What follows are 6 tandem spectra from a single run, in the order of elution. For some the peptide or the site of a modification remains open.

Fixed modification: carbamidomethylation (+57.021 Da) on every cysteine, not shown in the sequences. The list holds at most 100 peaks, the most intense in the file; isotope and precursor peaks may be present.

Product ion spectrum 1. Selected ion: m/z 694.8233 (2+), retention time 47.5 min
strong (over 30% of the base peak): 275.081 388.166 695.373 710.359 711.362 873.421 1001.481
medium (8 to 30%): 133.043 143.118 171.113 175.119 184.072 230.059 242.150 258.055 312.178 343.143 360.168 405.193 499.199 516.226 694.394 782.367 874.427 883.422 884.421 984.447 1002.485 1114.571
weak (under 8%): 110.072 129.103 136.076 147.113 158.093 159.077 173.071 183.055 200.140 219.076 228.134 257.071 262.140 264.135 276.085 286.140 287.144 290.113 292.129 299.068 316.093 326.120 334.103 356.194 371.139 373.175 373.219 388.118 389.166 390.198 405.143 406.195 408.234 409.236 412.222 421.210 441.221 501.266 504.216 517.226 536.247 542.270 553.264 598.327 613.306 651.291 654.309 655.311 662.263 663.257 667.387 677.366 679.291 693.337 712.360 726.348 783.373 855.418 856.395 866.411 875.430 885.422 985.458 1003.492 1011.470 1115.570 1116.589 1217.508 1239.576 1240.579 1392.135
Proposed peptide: CNIQYPATEHR
Probability correct: 99%
Marked peaks: y(1) (175.119), y(2) (312.178), y(3) (441.221), y(4) (542.270), y(5) (613.306), y(6) (710.359), y(7) (873.421), y(8) (1001.481), y(9) (1114.571), b(2) (275.081), b(3) (388.166), b(4) (516.226), b(5) (679.291), y(1)-NH3 (158.093), y(7)-H2O (855.418), y(7)-NH3 (856.395), y(8)-NH3 (984.447), b(2)-H2O (257.071), b(2)-NH3 (258.055), b(3)-NH3 (371.139), b(4)-NH3 (499.199), b(5)-NH3 (662.263), a(1) (133.043), a(3) (360.168), a(5) (651.291), int(NI-CO) (200.140), int(NI) (228.134), int(IQ) (242.150), int(QY-CO) (264.135), int(QY) (292.129), int(NIQ) (356.194), int(PATEH) (536.247), H immonium (110.072), Y immonium (136.076), b(2) isotope (276.085), b(3) isotope (389.166), b(4) isotope (517.226), y(6) isotope (711.362), y(6) 2nd isotope (712.360), y(7) isotope (874.427), y(7) 2nd isotope (875.430), y(8)-NH3 isotope (985.458), y(8) isotope (1002.485), y(8) 2nd isotope (1003.492), y(9) isotope (1115.570)

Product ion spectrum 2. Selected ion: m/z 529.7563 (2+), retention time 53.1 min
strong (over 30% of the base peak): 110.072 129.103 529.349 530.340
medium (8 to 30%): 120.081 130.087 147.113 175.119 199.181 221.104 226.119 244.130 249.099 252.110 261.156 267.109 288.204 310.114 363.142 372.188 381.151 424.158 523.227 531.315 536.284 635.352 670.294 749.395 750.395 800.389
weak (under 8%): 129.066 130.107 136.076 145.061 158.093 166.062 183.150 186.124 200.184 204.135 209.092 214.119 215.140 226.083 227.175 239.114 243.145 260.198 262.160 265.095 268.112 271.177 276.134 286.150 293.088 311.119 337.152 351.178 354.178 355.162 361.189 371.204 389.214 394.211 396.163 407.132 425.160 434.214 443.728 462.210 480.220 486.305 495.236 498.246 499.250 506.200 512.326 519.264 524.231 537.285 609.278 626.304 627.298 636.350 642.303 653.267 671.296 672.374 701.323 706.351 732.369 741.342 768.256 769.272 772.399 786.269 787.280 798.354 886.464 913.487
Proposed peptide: (+43.01)-EHNVFQNK
Probability correct: 99%
Marked peaks: y(1) (147.113), y(2) (261.156), y(3) (389.214), y(4) (536.284), y(5) (635.352), y(6) (749.395), y(7)^2+ (443.728), b(2) (310.114), b(3) (424.158), b(4) (523.227), b(5) (670.294), b(6) (798.354), y(1)-H2O (129.103), y(1)-NH3 (130.087), y(2)-H2O (243.145), y(2)-NH3 (244.130), y(3)-H2O (371.204), y(3)-NH3 (372.188), y(6)-NH3 (732.369), b(3)-NH3 (407.132), b(4)-NH3 (506.200), b(5)-NH3 (653.267), a(1) (145.061), a(3) (396.163), a(5) (642.303), int(NV-CO) (186.124), int(NV) (214.119), int(HN) (252.110), int(FQ) (276.134), int(HNV) (351.178), int(NVF) (361.189), int(HNVF) (498.246), H immonium (110.072), F immonium (120.081), y(1)-H2O isotope (130.107), y(2) isotope (262.160), b(2) isotope (311.119), b(3) isotope (425.160), int(HNVF) isotope (499.250), b(4) isotope (524.231), y(4) isotope (537.285), y(5) isotope (636.350), b(5) isotope (671.296), y(6) isotope (750.395)

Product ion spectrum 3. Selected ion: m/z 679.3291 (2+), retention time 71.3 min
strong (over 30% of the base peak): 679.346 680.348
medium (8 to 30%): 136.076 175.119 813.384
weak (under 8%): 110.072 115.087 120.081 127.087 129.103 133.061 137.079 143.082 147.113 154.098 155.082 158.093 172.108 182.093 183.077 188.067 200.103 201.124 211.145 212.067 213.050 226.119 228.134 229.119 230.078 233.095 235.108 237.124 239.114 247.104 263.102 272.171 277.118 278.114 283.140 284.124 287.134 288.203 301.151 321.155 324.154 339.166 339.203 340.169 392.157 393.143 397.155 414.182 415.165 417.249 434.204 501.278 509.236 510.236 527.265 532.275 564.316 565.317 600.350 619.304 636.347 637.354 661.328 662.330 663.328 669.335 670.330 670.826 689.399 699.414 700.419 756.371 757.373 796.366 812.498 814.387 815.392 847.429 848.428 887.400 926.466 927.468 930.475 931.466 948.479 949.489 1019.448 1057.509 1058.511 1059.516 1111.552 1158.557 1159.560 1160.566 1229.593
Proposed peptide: QATMLGSHDELR
Probability correct: 99%
Marked peaks: y(1) (175.119), y(2) (288.203), y(3) (417.249), y(4) (532.275), y(5) (669.335), y(6) (756.371), y(7) (813.384), y(8) (926.466), y(9) (1057.509), y(10) (1158.557), y(11) (1229.593), b(2) (200.103), b(3) (301.151), y(1)-NH3 (158.093), y(7)-NH3 (796.366), b(2)-H2O (182.093), b(2)-NH3 (183.077), b(3)-H2O (283.140), b(3)-NH3 (284.124), b(4)-H2O (414.182), b(4)-NH3 (415.165), b(5)-H2O (527.265), a(2) (172.108), precursor-H2O^2+ (670.330), int(TM) (233.095), H immonium (110.072), precursor-H2O^2+ isotope (670.826), y(6) isotope (757.373), y(7) isotope (814.387), y(7) 2nd isotope (815.392), y(8) isotope (927.468), y(9) isotope (1058.511), y(9) 2nd isotope (1059.516), y(10) isotope (1159.560), y(10) 2nd isotope (1160.566)

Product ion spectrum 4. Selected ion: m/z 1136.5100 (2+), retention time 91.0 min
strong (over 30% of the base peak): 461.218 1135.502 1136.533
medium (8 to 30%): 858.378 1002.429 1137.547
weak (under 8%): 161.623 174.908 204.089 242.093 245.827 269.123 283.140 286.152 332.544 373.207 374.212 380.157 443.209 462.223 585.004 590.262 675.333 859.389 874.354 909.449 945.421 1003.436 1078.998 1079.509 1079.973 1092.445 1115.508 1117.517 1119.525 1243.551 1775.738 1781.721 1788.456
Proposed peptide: NPGQTCEQLQLGSPNGEPCGK selected as M+1
Probability correct: 80%
Competing matches: anything else, probability 20%
Marked peaks: y(4) (461.218), y(5) (590.262), y(8) (858.378), y(9) (945.421), y(10) (1002.429), y(11) (1115.508), y(12) (1243.551), y(20)^2+ (1078.998), b(3) (269.123), y(4)-H2O (443.209), b(4)-NH3 (380.157), int(PGQ) (283.140), y(4) isotope (462.223), y(8) isotope (859.389), y(10) isotope (1003.436), y(20)^2+ isotope (1079.509)

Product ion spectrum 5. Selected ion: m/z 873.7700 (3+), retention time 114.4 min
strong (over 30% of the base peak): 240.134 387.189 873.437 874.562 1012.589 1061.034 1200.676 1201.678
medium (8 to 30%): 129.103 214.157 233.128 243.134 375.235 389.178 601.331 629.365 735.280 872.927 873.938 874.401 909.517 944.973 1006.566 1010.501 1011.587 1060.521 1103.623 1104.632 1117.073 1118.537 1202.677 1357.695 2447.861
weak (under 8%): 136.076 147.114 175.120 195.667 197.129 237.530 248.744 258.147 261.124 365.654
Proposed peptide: GSLEITESQSADAEPPPPPKPDLSR selected as M+1
Probability correct: 75%
Competing matches: GSLEITESQ(+0.98)SADAEPPPPPKPDLSR, probability 15%
Deamidation and a 13C precursor both add about 1 Da.
Marked peaks (best match): y(1) (175.120), y(3) (375.235), y(8) (909.517), y(9) (1006.566), y(10) (1103.623), y(11) (1200.676), y(18)^2+ (944.973), b(3) (258.147), b(4) (387.189), b(3)-H2O (240.134), precursor^3+ (873.437), int(LE) (243.134), y(10) isotope (1104.632), y(11) isotope (1201.678), y(11) 2nd isotope (1202.677)

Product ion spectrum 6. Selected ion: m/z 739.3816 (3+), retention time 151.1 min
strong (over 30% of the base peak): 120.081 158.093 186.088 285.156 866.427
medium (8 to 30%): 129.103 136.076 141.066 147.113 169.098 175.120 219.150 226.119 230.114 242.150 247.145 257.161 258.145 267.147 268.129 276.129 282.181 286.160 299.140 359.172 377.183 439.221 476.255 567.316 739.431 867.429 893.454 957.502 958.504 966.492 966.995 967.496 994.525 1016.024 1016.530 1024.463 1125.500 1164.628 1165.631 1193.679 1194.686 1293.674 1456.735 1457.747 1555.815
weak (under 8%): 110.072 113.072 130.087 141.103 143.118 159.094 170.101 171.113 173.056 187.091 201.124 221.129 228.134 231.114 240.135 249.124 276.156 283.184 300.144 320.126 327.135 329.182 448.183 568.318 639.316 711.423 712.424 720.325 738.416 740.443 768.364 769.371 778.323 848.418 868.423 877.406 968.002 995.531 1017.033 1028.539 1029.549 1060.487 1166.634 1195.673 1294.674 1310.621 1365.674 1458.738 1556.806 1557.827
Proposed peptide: NAVFTQVYEGLKPSDKYEK
Probability correct: 99%
Marked peaks: y(1) (147.113), y(2) (276.156), y(3) (439.221), y(4) (567.316), y(7) (866.427), y(8) (994.525), y(10) (1164.628), y(11) (1293.674), y(12) (1456.735), y(13) (1555.815), y(16)^2+ (966.492), y(17)^2+ (1016.024), b(2) (186.088), b(3) (285.156), y(1)-H2O (129.103), y(1)-NH3 (130.087), y(2)-H2O (258.145), y(7)-H2O (848.418), b(3)-H2O (267.147), b(3)-NH3 (268.129), a(2) (158.093), a(3) (257.161), int(AV-CO) (143.118), int(AV) (171.113), int(VF-CO) (219.150), int(FT-CO) (221.129), int(QV) (228.134), int(TQ) (230.114), int(FT-H2O) (231.114), int(VF) (247.145), int(FT) (249.124), int(TQV) (329.182), int(FTQ-H2O) (359.172), int(FTQ) (377.183), int(PSDKYE) (720.325), F immonium (120.081), Y immonium (136.076), a(2) isotope (159.094), b(2) isotope (187.091), b(3) isotope (286.160), y(4) isotope (568.318), y(7) isotope (867.429), y(16)^2+ isotope (966.995), y(16)^2+ 2nd isotope (967.496), y(16)^2+ 3rd isotope (968.002), y(8) isotope (995.531), y(17)^2+ isotope (1016.530), y(17)^2+ 2nd isotope (1017.033), y(10) isotope (1165.631), y(10) 2nd isotope (1166.634), y(11) isotope (1294.674), y(12) isotope (1457.747), y(13) isotope (1556.806)

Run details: Sample organism: Homo sapiens. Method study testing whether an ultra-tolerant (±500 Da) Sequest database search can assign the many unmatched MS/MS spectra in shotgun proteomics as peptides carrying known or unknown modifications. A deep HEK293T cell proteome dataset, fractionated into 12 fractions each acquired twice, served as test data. HEK293T cell lysate digested and fractionated offline into 12 fractions; each fraction analysed by LC-MS/MS on a Q Exactive in duplicate (A/B). Experimental condition: strain: HEK293T; material: cells; method: Q Exactive, data-dependent MS/MS. The sample was digested using trypsin. Peptide fragmentation: HCD.